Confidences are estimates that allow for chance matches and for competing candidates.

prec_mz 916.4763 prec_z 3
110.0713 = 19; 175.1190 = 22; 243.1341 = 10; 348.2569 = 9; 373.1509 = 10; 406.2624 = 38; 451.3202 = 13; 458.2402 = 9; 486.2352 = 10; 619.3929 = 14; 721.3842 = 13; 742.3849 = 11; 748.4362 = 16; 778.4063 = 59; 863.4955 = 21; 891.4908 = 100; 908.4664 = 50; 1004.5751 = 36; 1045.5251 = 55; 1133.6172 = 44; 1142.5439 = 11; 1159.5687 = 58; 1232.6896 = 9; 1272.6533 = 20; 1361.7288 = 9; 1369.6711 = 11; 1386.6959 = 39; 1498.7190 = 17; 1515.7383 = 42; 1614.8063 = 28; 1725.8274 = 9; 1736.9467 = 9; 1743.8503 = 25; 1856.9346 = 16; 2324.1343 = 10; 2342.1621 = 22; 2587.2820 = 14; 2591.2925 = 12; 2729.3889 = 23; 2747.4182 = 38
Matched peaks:
175.1190,y1
619.3929,y5
748.4362,y6
908.4664,y7
1045.5251,y8
1159.5687,y9
1272.6533,y10
1386.6959,y11
1515.7383,y12
1614.8063,y13
1743.8503,y14
1856.9346,y15
2342.1621,y19
406.2624,b1
721.3842,b3
778.4063,b4
891.4908,b5
1004.5751,b6
1133.6172,b7
1232.6896,b8
1361.7288,b9
1142.5439,y9-NH3
1369.6711,y11-NH3
1498.7190,y12-NH3
1725.8274,y14-H2O
2324.1343,y19-H2O
863.4955,a5
2747.4182,prec
243.1341,internal-IE
373.1509,internal-PW[Dioxidation]G
486.2352,internal-PW[Dioxidation]GI
110.0713,immonium H
Proposed sequence: [TMTpro]-TPW[Dioxidation]GIIEVENLNHC[Carbamidomethyl]EFALLR
How sure: 0.90
Mass error: -0.1 ppm
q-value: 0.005

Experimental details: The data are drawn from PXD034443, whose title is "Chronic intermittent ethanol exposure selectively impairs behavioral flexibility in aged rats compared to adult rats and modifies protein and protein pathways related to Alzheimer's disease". In terms of species, the sample is from Rattus norvegicus. The sample: material: hippocampus; time: aged (70 weeks old at start); tmt mix: ethanol gavage and water gavage rats; fraction: 6. Peptides were produced with trypsin as the protease. Data acquired on Q Exactive HF.